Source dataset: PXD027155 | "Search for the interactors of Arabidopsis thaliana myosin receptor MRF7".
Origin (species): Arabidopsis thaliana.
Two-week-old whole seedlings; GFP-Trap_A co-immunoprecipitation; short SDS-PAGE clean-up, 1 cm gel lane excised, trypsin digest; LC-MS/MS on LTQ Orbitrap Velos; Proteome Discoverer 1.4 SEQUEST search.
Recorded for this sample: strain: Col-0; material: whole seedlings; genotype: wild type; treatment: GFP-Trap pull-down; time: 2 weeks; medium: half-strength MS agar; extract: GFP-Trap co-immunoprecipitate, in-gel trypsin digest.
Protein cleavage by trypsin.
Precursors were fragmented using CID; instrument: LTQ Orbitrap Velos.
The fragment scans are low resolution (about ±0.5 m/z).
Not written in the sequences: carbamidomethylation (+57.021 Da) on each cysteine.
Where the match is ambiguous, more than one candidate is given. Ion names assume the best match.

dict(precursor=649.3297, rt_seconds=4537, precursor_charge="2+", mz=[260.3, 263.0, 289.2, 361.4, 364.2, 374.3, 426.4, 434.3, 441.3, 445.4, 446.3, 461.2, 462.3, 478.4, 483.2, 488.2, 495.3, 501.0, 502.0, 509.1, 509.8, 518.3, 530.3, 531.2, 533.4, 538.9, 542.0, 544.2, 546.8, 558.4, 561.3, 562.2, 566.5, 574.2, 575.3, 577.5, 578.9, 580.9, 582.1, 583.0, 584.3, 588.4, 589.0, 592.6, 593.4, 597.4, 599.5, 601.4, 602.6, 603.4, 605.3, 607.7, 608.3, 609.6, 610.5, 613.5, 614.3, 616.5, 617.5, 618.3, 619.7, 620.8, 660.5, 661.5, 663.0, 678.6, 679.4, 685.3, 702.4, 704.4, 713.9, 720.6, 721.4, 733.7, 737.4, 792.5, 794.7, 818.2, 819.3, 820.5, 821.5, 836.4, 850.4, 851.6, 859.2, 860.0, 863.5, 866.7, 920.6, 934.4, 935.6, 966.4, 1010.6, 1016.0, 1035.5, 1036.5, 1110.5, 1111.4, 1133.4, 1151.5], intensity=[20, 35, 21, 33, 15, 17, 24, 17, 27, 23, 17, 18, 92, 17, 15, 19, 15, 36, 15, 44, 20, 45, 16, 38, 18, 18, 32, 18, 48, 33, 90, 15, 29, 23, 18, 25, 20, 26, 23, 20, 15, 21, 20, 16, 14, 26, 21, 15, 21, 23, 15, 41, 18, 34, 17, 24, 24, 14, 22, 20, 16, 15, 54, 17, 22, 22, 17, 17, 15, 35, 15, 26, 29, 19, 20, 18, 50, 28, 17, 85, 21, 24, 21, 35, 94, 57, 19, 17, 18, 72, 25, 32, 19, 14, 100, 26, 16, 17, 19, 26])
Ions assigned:
260.3  y2 +LK
361.4  y3 +T
462.3  y4 +T
561.3  y5 +V
660.5  y6 +V
820.5  y7 +C
934.4  y8 +N
1035.5  y9 +T
518.3  y9^2
263.0  b2 +FD
364.2  b3 +T
1151.5  b10
461.2  b4-NH3
562.2  y5 isotope
661.5  y6 isotope
821.5  y7 isotope
935.6  y8 isotope
1036.5  y9 isotope
Shortlist:
1. FDTNCVVTTLK, near certain
Modifications: only the fixed ones | Chemical formula: C56H92N14O19S | Calculated mass: 1296.6384 Da | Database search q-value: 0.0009 | Precursor neutral mass: 1296.645 Da | Order not fixed by the main ion series: F1-D2